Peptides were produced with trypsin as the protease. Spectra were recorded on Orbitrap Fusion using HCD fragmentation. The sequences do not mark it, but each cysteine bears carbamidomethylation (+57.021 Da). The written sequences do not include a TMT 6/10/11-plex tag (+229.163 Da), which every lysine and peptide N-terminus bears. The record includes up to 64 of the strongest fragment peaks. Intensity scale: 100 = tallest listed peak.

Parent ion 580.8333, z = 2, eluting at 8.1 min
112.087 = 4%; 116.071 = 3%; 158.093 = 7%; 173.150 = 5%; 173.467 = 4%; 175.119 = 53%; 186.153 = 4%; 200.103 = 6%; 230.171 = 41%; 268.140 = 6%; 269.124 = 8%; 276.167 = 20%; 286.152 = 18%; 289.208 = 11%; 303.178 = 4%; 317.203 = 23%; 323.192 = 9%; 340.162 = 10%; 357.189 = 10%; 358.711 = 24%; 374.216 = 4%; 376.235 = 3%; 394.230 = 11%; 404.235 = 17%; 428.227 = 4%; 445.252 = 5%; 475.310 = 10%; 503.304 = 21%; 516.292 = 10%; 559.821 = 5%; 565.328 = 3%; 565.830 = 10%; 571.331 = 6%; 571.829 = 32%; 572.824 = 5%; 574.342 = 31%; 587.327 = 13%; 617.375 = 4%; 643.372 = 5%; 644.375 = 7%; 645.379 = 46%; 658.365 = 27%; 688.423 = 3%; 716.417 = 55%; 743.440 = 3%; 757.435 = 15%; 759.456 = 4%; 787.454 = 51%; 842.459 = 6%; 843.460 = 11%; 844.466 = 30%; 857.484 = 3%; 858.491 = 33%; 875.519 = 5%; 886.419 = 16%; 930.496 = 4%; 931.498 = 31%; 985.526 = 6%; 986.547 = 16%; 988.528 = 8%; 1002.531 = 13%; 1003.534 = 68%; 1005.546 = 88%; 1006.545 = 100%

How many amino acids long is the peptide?
It contains 10 residues.

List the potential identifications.
SSVAAAAAQR
Reliability: 99%

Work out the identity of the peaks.
112.087: imm R-17
158.093: y1-17
175.119: y1
200.103: int. AQ
230.171: tag ion
286.152: y2-17
289.208: a1
303.178: y2
317.203: b1
357.189: y3-17
374.216: y3
404.235: b2
428.227: y4-17
445.252: y4
475.310: a3
503.304: b3
516.292: y5
571.829: parent-18^2+
574.342: b4
587.327: y6
645.379: b5
658.365: y7
688.423: a6
716.417: b6
757.435: y8
759.456: a7
787.454: b7
844.466: y9
858.491: b8
986.547: b9

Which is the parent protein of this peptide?
E1 ubiquitin-activating enzyme (CHLRE_09g386400v5, A8J1C1), residues 529 to 538.